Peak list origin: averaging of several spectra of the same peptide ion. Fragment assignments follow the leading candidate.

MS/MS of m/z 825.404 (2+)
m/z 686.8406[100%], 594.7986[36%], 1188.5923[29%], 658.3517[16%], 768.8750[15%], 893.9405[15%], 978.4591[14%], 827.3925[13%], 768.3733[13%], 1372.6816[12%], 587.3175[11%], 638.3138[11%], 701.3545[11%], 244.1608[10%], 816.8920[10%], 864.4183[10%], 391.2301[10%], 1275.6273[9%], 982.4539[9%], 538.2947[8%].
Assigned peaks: y2 at 244.1608 | y3 at 391.2301 | y4 at 538.2947 | y5 at 701.3545 | y6 at 864.4183 | y7 at 978.4591 | y9 at 1188.5923 | y9++ at 594.7986 | y10 at 1275.6273 | y10++ at 638.3138 | y11 at 1372.6816 | y11++ at 686.8406 | y12++ at 768.3733 | y12++ isotope at 768.8750
Top hit: GGYPSPLNYYFFPK, probability 99%
Calculated monoisotopic mass: 1648.7926 Da; Matched intensity: 79%; Backbone bonds with an ion: 10 of 13

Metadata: The sample under study is from Zea mays. Precursor fragmentation: CID.